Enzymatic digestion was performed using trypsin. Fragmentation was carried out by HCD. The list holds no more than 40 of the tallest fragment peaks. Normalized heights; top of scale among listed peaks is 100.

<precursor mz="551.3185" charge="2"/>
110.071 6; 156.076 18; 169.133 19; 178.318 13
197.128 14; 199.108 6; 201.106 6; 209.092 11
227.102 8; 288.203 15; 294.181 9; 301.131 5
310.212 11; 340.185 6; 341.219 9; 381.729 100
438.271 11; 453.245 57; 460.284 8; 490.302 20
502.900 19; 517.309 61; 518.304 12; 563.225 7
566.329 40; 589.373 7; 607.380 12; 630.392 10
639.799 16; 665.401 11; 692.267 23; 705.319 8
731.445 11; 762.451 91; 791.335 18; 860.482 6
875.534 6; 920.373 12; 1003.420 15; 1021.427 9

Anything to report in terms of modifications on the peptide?
None to report.

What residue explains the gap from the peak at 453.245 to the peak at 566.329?
Delta = 113.084; match: leucine or isoleucine (L/I) (residue mass 113.084).

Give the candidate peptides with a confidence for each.
1. EPIPVLPTVH | 0.99

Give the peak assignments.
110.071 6 imm. H; 156.076 18 y1; 169.133 19 internal-PV-CO; 178.318 13 ?
197.128 14 internal-PV; 199.108 6 a2; 201.106 6 ?; 209.092 11 b2-H2O
227.102 8 b2; 288.203 15 ?; 294.181 9 ?; 301.131 5 ?
310.212 11 internal-IPV; 340.185 6 b3; 341.219 9 ?; 381.729 100 y7++
438.271 11 y8++; 453.245 57 y4; 460.284 8 ?; 490.302 20 ?
502.900 19 ?; 517.309 61 ?; 518.304 12 ?; 563.225 7 ?
566.329 40 y5; 589.373 7 ?; 607.380 12 internal-PVLPTV; 630.392 10 ?
639.799 16 ?; 665.401 11 y6; 692.267 23 ?; 705.319 8 ?
731.445 11 ?; 762.451 91 y7; 791.335 18 ?; 860.482 6 ?
875.534 6 y8; 920.373 12 ?; 1003.420 15 ?; 1021.427 9 ?

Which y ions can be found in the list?
y1, y4, y5, y6, y7 and y8.

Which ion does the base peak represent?
The peak at m/z 381.729 is assigned to y7++, which represents the last 7 residues (PVLPTVH), charge 2+.

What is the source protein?
Succinate dehydrogenase [ubiquinone] flavoprotein subunit, mitochondrial (YALI1_D14260g, A0A1D8NE91, Yarrowia lipolytica), residues 461 to 470; the same sequence is also encoded elsewhere (other genes: 5).